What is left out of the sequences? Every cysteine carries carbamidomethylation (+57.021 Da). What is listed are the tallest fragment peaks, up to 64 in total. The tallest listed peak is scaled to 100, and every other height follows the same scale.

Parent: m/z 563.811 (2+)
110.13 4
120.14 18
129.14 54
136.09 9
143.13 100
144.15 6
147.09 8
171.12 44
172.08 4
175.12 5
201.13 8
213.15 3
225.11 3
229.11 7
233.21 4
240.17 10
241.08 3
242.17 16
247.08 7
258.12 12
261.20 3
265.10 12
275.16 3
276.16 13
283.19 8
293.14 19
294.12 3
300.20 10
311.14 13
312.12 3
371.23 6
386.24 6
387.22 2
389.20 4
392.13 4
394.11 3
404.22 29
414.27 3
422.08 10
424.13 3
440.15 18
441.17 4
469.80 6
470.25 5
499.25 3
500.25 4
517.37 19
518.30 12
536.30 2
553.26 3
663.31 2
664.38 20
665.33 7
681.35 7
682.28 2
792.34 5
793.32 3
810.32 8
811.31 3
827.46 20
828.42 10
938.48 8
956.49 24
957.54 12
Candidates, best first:
#1 AVEYFLKEK (99%)
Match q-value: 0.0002
Protein: Adenylosuccinate lyase (purB, P0AB89)
Assigned peaks: immonium F at 120.14; y1-H2O at 129.14; immonium Y at 136.09; a2 at 143.13; y1 at 147.09; b2 at 171.12; y2-H2O at 258.12; y2 at 276.16; b3 at 300.20; y3-H2O at 386.24; y3 at 404.22; y6^2 at 414.27; y4-H2O at 499.25; y4-NH3 at 500.25; y4 at 517.37; y5 at 664.38; y5+i at 665.33; y6 at 827.46; y6+i at 828.42; y7-H2O at 938.48; y7 at 956.49; y7+i at 957.54

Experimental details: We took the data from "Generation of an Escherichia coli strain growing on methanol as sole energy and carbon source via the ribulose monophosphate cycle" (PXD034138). Species sampled: Escherichia coli. The sample: material: cells. Proteins were digested with trypsin. These spectra were measured on Orbitrap Fusion Lumos. Fragment tolerance: 0.5 m/z.